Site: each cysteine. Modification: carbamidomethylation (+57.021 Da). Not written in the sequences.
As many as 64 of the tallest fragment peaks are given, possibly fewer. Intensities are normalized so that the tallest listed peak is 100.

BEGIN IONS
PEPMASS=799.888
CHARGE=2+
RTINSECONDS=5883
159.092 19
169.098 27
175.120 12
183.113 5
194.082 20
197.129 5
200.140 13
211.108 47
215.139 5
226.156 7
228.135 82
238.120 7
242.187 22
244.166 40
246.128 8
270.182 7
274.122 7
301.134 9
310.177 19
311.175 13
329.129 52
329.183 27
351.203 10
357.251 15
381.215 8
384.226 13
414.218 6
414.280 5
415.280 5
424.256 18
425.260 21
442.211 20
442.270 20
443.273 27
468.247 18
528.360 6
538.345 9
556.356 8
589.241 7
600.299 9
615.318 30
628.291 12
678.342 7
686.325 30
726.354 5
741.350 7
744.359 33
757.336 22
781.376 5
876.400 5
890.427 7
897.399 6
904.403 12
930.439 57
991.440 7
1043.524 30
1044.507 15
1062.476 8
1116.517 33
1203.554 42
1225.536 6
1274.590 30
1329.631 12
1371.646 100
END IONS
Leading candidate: VQPACLWEFSAYK
Est. probability: 99%
PTMs: only the fixed ones
Elemental formula: C75H107N17O20S
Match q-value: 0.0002
Ion assignments: 159.09 [immonium W], 169.10 [PA internal], 200.14 [a2], 211.11 [b2-NH3], 228.14 [b2], 246.13 [CL-CO internal], 274.12 [CL internal], 310.18 [y2], 329.13 [PAC internal], 381.22 [y3], 442.21 [PACL internal], 468.25 [y4], 615.32 [y5], 628.29 [PACLW internal], 686.33 [y11^2], 726.35 [y6-H2O], 741.35 [y12-H2O^2], 744.36 [y6], 757.34 [PACLWE internal], 930.44 [y7], 1043.52 [y8], 1203.55 [y9], 1274.59 [y10], 1371.65 [y11]

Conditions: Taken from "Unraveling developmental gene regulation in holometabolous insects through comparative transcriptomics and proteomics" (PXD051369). Sample origin: Bombyx mori. Peptides were produced with trypsin as the protease. Spectra from Orbitrap Exploris 480, fragmentation method HCD.